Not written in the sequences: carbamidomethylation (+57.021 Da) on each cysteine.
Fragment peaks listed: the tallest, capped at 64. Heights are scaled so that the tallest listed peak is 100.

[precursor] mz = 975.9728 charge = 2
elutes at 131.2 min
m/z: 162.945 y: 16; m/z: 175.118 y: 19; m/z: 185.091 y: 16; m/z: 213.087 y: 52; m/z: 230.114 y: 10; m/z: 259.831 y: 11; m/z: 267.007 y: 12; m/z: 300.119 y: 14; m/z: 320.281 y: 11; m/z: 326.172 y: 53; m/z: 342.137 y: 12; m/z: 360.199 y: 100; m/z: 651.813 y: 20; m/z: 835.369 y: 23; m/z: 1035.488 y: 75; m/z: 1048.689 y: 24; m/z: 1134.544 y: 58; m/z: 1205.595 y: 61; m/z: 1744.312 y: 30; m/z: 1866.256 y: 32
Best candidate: FSPDLWAVSLCTVDGQR (prob. 0.90)
Modifications: only the fixed ones
Calculated mass: 1949.9305 Da
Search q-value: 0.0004
Measured neutral mass: 1949.931 Da
Residues whose order the peaks leave open: F1-W6, S9-L10, C11-D14, G15-Q16
Peak annotations:
| m/z | ion |
|---|---|
| 175.12 | y1 |
| 185.09 | int(SP) |
| 213.09 | int(PD) |
| 300.12 | int(SPD) |
| 326.17 | int(PDL) |
| 360.20 | y3 |
| 835.37 | y7 |
| 1035.49 | y9 |
| 1134.54 | y10 |
| 1205.60 | y11 |

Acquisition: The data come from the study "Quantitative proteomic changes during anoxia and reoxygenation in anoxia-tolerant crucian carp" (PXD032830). Recorded for this sample: organism: Carassius carassius. The digesting enzyme was trypsin. The spectra were recorded on Q Exactive.